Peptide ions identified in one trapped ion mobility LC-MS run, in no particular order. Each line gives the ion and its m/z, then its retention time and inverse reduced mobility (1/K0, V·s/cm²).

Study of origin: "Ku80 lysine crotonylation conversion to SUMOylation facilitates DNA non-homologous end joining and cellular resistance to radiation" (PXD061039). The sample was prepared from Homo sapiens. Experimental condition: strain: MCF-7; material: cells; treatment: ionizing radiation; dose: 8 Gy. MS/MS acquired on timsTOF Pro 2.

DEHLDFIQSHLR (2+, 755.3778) RT 33.1 min; 1/K0 = 1.055
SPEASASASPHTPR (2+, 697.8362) RT 5.3 min; 1/K0 = 1.033
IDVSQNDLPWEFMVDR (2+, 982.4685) RT 77.4 min; 1/K0 = 1.143
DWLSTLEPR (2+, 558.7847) RT 57.4 min; 1/K0 = 0.881
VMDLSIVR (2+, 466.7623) RT 35.8 min; 1/K0 = 0.830
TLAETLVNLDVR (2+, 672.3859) RT 55.6 min; 1/K0 = 1.001
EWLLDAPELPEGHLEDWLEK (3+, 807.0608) RT 80.2 min; 1/K0 = 0.954
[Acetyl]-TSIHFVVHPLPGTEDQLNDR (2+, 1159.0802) RT 51.5 min; 1/K0 = 1.279
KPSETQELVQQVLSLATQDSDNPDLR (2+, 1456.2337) RT 79.5 min; 1/K0 = 1.346
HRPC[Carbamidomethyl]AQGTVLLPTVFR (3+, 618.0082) RT 35.6 min; 1/K0 = 0.883
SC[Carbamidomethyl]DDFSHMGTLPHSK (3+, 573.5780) RT 15.7 min; 1/K0 = 0.840
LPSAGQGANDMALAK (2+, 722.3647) RT 22.7 min; 1/K0 = 1.067
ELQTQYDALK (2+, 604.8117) RT 20.3 min; 1/K0 = 0.929
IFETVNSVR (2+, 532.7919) RT 21.0 min; 1/K0 = 0.861
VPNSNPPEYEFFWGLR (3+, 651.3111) RT 73.1 min; 1/K0 = 0.891
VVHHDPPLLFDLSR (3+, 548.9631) RT 38.6 min; 1/K0 = 0.808
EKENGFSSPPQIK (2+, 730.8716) RT 12.5 min; 1/K0 = 0.984
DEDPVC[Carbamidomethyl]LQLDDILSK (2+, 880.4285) RT 72.7 min; 1/K0 = 1.106
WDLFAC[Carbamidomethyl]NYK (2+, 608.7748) RT 48.5 min; 1/K0 = 0.929
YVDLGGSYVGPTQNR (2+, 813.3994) RT 29.3 min; 1/K0 = 1.057
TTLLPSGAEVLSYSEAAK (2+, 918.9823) RT 56.2 min; 1/K0 = 1.148
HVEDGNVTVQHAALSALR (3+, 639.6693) RT 24.0 min; 1/K0 = 0.932
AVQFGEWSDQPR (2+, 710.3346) RT 32.7 min; 1/K0 = 1.024
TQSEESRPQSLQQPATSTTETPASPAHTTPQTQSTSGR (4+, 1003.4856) RT 13.8 min; 1/K0 = 0.953
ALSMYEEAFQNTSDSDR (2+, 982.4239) RT 41.3 min; 1/K0 = 1.145
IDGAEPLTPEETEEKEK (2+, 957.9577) RT 15.7 min; 1/K0 = 1.134
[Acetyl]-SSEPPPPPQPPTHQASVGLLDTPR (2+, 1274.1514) RT 43.8 min; 1/K0 = 1.286
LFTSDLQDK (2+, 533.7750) RT 21.9 min; 1/K0 = 0.882
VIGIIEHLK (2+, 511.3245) RT 27.2 min; 1/K0 = 0.883
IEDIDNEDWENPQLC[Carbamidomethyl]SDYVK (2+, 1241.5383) RT 52.3 min; 1/K0 = 1.274
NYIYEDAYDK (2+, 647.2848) RT 22.3 min; 1/K0 = 0.939
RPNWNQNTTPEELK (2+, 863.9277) RT 14.5 min; 1/K0 = 1.106
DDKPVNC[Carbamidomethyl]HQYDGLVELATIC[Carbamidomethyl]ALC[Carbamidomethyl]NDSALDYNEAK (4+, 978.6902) RT 74.2 min; 1/K0 = 0.934
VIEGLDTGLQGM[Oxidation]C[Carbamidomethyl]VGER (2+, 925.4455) RT 36.1 min; 1/K0 = 1.114
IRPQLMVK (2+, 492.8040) RT 11.9 min; 1/K0 = 0.855
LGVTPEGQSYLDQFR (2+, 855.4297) RT 49.3 min; 1/K0 = 1.062
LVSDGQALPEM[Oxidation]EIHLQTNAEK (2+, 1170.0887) RT 35.3 min; 1/K0 = 1.289
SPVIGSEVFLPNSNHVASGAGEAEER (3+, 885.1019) RT 41.7 min; 1/K0 = 0.985
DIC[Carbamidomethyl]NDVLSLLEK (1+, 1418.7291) RT 79.7 min; 1/K0 = 1.175
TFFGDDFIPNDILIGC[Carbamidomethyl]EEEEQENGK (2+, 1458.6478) RT 80.8 min; 1/K0 = 1.349
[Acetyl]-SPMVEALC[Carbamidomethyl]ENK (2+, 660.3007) RT 55.2 min; 1/K0 = 0.966
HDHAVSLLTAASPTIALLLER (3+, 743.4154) RT 76.8 min; 1/K0 = 0.936
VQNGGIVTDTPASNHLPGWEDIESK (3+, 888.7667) RT 47.8 min; 1/K0 = 0.996
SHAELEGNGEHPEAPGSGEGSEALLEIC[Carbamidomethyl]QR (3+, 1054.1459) RT 34.0 min; 1/K0 = 1.091
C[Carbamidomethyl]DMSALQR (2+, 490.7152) RT 9.3 min; 1/K0 = 0.818
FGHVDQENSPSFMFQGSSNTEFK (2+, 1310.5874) RT 44.4 min; 1/K0 = 1.320
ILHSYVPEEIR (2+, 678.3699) RT 24.2 min; 1/K0 = 1.003
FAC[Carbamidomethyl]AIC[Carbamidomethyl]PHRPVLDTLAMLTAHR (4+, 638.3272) RT 53.9 min; 1/K0 = 0.937
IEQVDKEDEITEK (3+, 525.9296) RT 9.5 min; 1/K0 = 0.777
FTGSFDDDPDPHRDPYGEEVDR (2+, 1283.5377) RT 26.6 min; 1/K0 = 1.251
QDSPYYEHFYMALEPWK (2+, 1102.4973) RT 68.0 min; 1/K0 = 1.235
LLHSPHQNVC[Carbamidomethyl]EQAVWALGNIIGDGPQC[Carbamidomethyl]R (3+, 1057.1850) RT 62.7 min; 1/K0 = 1.067
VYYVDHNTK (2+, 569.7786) RT 5.0 min; 1/K0 = 0.899
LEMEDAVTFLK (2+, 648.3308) RT 58.2 min; 1/K0 = 0.956
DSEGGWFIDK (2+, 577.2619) RT 39.3 min; 1/K0 = 0.888
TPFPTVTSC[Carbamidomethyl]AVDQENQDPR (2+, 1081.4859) RT 34.9 min; 1/K0 = 1.192
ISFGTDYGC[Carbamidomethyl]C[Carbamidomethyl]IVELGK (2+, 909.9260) RT 59.0 min; 1/K0 = 1.123
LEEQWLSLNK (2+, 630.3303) RT 42.2 min; 1/K0 = 0.936